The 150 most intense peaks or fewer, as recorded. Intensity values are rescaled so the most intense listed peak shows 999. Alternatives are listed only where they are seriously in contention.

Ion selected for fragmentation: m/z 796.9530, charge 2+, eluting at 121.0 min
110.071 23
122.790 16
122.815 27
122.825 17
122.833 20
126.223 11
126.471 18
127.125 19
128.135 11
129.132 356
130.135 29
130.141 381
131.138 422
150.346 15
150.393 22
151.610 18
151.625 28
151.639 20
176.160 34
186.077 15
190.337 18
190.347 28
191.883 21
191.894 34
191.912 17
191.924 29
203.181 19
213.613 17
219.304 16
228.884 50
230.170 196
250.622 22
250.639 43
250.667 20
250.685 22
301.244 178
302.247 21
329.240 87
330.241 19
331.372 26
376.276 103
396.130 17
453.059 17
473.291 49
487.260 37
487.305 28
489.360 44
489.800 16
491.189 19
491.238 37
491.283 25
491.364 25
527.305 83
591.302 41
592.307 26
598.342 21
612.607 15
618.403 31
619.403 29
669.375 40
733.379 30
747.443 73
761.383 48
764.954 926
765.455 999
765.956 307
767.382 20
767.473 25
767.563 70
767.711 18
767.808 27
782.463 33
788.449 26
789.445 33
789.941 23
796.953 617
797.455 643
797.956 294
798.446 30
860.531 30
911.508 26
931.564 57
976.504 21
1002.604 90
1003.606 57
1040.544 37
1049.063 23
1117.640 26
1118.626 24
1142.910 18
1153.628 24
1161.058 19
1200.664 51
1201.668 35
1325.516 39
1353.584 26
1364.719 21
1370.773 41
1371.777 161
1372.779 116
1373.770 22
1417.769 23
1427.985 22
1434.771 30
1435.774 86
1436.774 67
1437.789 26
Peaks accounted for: 376.276: y1 +K(tmt) | 489.360: y2 +I | 618.403: y3 +E | 747.443: y4 +E | 860.531: y5 +I | 931.564: y6 +A | 1002.604: y7 +A | 1117.640: y8 +D | 329.240: b1 +(tmt)-V | 591.302: b3 +M(ox)D | 733.379: b5 +AA | 1200.664: y9-CH4SO | 527.305: b3-CH4SO | 598.342: b4-CH4SO | 669.375: b5-CH4SO | 782.463: b6-CH4SO | 911.508: b7-CH4SO | 1040.544: b8-CH4SO | 1153.628: b9-CH4SO | 301.244: a1 | 764.954: p-CH4SO(2+) | 788.449: p-NH3(2+) | 796.953: p(2+) | 230.170: tag ion | 127.125: reporter | 128.135: reporter | 129.132: reporter | 130.135: reporter | 130.141: reporter | 131.138: reporter | 302.247: a1+i | 330.241: b1+i | 592.307: b3+i | 765.455: p-CH4SO(2+)+i | 765.956: p-CH4SO(2+)+2i | 797.455: p(2+)+i | 797.956: p(2+)+2i | 1003.606: y7+i | 1201.668: y9-CH4SO+i
Hits:
#1 (tmt)-VM(ox)DAAIEEIK(tmt), 99%
Intensity explained: 76% | Bond coverage: 9 of 9 | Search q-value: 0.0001 | Precursor neutral mass: 1591.891 Da | Order taken from the database: none

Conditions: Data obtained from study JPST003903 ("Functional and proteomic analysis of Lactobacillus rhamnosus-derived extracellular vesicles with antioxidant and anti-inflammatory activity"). Source species: Lacticaseibacillus rhamnosus. Sample conditions: strain: BS-Pro-8 (KCTC 15876BP); material: bacterial vesicles (extracellular vesicles and cell-derived vesicles, pooled); method: TMT 6-plex, nano-LC C18, Orbitrap Exploris 480; tmt channels: extracellular vesicles and cell-derived vesicles. Digestion was done with trypsin. MS2 fragmentation method: HCD.